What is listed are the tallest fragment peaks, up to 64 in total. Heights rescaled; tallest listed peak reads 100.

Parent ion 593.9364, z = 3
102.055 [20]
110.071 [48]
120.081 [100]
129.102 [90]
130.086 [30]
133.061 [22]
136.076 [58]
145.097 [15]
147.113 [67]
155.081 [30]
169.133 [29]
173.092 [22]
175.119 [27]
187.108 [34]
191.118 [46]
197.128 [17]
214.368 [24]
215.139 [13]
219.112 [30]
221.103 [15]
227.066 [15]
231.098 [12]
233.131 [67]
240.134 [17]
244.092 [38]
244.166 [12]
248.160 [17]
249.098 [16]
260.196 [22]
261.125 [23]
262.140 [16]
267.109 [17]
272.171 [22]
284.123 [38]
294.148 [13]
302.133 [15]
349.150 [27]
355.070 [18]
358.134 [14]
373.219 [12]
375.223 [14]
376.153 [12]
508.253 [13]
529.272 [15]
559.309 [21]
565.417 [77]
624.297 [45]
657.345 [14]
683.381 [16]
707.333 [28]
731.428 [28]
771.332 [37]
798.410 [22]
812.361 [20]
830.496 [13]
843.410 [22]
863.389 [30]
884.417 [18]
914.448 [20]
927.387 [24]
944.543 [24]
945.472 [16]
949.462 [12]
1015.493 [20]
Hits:
1. FAESSNETAGEHFTPR (prob. 0.99)
Modifications: none
Elemental formula: C76H110N22O28
Monoisotopic mass: 1778.7860 Da
Explained intensity: 26%
Backbone bonds with an ion: 8 of 15
Precursor neutral mass: 1778.787 Da
Residues the ladder does not order: F1-A2, E3-E7, G10-E11, H12-F13
Fragment matches: 102.055 [E immonium], 110.071 [H immonium], 120.081 [F immonium], 175.119 [y1], 191.118 [a2], 219.112 [b2], 272.171 [y2], 284.123 [int. ETA-H2O], 302.133 [int. ETA], 373.219 [y3], 508.253 [y9 2+], 657.345 [y5], 843.410 [y7], 914.448 [y8], 1015.493 [y9]

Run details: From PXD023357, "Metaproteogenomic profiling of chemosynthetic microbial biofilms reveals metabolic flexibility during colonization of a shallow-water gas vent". The sample: organism: microbial mat metagenome (Epsilon- and Gammaproteobacteria); material: filamentous microbial biofilm; setting: shallow-water marine gas vent, about 3 m depth; extract: total protein, Laemmli buffer and urea, in-gel trypsin digest; method: label-free nanoLC-MS/MS, C18, Q Exactive HF, data-dependent acquisition. enzyme=trypsin.